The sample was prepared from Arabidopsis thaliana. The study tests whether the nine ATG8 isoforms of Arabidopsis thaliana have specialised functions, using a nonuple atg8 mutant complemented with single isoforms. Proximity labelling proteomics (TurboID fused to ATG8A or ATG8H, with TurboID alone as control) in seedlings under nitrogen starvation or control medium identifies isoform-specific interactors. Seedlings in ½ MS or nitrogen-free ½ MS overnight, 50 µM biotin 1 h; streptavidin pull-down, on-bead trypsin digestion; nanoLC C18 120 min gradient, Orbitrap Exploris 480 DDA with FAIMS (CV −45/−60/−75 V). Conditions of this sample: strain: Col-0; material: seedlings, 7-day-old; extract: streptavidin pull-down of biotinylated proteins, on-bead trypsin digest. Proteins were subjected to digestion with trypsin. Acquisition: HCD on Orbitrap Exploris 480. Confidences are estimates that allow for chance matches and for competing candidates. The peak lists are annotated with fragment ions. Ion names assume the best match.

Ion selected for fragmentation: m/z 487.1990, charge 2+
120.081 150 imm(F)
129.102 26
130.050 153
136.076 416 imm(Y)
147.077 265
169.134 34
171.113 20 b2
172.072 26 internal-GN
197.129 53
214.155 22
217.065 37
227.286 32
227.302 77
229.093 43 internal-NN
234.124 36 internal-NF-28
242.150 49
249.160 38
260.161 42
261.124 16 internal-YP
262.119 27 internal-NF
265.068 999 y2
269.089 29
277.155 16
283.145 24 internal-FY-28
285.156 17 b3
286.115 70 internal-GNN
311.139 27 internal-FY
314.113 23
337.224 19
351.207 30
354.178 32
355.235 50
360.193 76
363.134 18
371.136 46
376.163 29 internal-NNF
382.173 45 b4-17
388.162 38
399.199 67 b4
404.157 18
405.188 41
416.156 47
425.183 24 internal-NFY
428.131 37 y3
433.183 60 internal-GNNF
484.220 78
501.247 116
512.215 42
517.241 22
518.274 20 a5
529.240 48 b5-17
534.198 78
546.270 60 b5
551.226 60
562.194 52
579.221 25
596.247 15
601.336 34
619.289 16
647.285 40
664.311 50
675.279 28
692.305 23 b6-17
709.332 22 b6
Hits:
* IGNNFYPC(mmts) 95%
Modifications: methylthio (MMTS) blocking on C8 | Formula: C43H60N10O12S2 | Calculated mass: 972.3834 Da | Mass error: +0.1 ppm | Intensity explained: 54% | Bond coverage: 5 of 7 | Measured neutral mass: 972.383 Da | Specificity: one end was not made by the enzyme | Residues the ladder does not order: I1-G2, P7-C8